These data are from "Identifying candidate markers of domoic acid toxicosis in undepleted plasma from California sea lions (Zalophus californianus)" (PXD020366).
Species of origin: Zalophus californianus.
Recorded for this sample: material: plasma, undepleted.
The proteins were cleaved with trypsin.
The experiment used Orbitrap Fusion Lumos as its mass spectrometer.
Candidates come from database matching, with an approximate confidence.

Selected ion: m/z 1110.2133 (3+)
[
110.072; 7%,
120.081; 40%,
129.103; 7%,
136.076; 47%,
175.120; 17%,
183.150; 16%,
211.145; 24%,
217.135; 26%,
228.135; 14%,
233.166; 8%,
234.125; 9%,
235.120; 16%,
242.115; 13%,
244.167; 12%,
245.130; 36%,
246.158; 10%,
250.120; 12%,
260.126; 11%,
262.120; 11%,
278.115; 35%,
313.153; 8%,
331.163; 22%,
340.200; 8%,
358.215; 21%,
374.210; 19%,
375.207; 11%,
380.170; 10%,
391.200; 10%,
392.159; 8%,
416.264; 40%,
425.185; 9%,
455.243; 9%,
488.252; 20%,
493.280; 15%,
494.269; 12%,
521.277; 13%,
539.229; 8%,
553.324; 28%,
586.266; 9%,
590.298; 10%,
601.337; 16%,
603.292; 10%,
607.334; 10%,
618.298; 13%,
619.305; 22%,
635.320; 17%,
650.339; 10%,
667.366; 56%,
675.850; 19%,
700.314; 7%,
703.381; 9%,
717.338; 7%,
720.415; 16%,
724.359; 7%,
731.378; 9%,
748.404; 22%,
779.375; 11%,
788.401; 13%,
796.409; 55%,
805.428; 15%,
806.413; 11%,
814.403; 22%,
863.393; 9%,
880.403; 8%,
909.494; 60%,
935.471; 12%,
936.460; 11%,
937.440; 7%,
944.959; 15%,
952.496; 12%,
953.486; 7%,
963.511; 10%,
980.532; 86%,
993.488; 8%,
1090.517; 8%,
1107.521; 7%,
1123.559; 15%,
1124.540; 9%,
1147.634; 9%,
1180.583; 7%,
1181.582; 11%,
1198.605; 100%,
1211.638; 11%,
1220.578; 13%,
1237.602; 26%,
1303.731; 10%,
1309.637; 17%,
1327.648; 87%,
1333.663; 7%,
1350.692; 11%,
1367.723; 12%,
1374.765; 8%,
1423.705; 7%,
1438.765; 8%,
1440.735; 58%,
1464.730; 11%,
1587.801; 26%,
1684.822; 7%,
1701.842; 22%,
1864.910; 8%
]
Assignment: FPLYNLGFGNNLNYNFLESMALENHGLAR
Assignment confidence: fairly confident
Lower-ranked matches: PFLYNLGFGNNLNYNFLESMALENHGLAR (doubtful)
Two adjacent residues could be the other way round.
PTMs: none | Chemical formula: C152H222N40O43S | Calculated mass: 3327.6135 Da | Cleavages seen: 24 of 28 | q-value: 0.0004 | Organism: Zalophus californianus | Measured neutral mass: 3327.618 Da | Stretches of unproven order: F1-P2, G9-N10, S19-M20, G26-L27
Fragment annotation, taking the likeliest candidate: y1 at 175.120, y2 at 246.158, y4 at 416.264, y5 at 553.324, y6 at 667.366, y7 at 796.409, y8 at 909.494, y9 at 980.532, y11 at 1198.605, y12 at 1327.648, y13 at 1440.735, y14 at 1587.801, y15 at 1701.842, y16 at 1864.910, b2 at 245.130, b3 at 358.215, b4 at 521.277, b5 at 635.320, b6 at 748.404, b7 at 805.428, b8 at 952.496, b10 at 1123.559, b11 at 1237.602, b12 at 1350.692, b13 at 1464.730, y6-NH3 at 650.339, y7-NH3 at 779.375, y9-NH3 at 963.511, y11-H2O at 1180.583, y11-NH3 at 1181.582, y12-H2O at 1309.637, y13-NH3 at 1423.705, y15-NH3 at 1684.822, b3-H2O at 340.200, b5-NH3 at 618.298, b6-NH3 at 731.378, b7-NH3 at 788.401, b8-NH3 at 935.471, b11-NH3 at 1220.578, b12-NH3 at 1333.663, a2 at 217.135, a4 at 493.280, a6 at 720.415, int. PL-CO at 183.150, int. PL at 211.145, int. NL at 228.135, int. NF-CO at 234.125, int. YN-CO at 250.120, int. NF at 262.120, int. YN at 278.115, int. PLY at 374.210, int. NFL at 375.207, int. LYN at 391.200, int. NYN at 392.159, int. YNF at 425.185, int. PLYN at 488.252, int. NYNF at 539.229, int. PLYNL at 601.337, Imm-H at 110.072, Imm-F at 120.081, Imm-Y at 136.076
Probable co-eluting peptide: STAAVSTYAGVFTDQLLSM(ox)LK, charge 2, m/z 1110.07; its peaks: b3 at 260.126, b4 at 331.163, y4 at 494.269, y10 at 1211.638, y12 at 1367.723, y13 at 1438.765